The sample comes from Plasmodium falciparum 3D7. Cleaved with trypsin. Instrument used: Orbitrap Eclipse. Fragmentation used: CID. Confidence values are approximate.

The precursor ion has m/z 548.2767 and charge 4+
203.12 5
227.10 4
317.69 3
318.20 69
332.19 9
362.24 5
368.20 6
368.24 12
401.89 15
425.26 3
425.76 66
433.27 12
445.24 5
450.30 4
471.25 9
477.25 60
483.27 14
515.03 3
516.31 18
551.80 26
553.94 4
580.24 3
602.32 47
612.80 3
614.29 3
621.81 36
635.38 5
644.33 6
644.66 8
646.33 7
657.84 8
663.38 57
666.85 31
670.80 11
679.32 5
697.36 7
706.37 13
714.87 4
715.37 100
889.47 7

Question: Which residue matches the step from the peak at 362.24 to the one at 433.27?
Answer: Taking the difference yields 71.03, in agreement with alanine (A), residue mass 71.04.

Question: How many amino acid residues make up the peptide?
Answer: It has 13 residues.

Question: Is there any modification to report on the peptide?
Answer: Yes, a TMTpro tag on the N-terminus, phosphorylation on T3 and a TMTpro tag on K13.

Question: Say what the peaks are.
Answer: y3(2+) +RQK(tmtpro) at 368.24 | y4(2+) +D at 425.76 | y5(2+) +D at 483.27 | y6(2+) +H at 551.80 | y6(3+) at 368.20 | y7(2+) +T at 602.32 | y7(3+) at 401.89 | y8(2+) +E at 666.85 | y9(2+) +P at 715.37 | y9(3+) at 477.25 | b1 +(tmtpro)-G at 362.24 | b2 +A at 433.27 | b3 +T(ph) at 614.29 | b9(2+) at 670.80 | y8-18(2+) at 657.84 | y9-18(2+) at 706.37 | b3-98 at 516.31 | b4-98 at 663.38 | b6-98 at 889.47 | b9-98(2+) at 621.81 | b10-98(2+) at 679.32 | int PE at 227.10 | int PETHD at 580.24

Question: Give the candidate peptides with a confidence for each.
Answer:
  (tmtpro)-GAT(ph)FPETHDDRQK(tmtpro) | very strong

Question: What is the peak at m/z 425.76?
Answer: m/z 425.76 is y4(2+): the last 4 residues (DRQK), charge 2+.

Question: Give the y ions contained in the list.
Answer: y3, y4, y5, y6, y7, y8 and y9.

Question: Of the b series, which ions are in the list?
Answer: b1, b2, b3 and b9.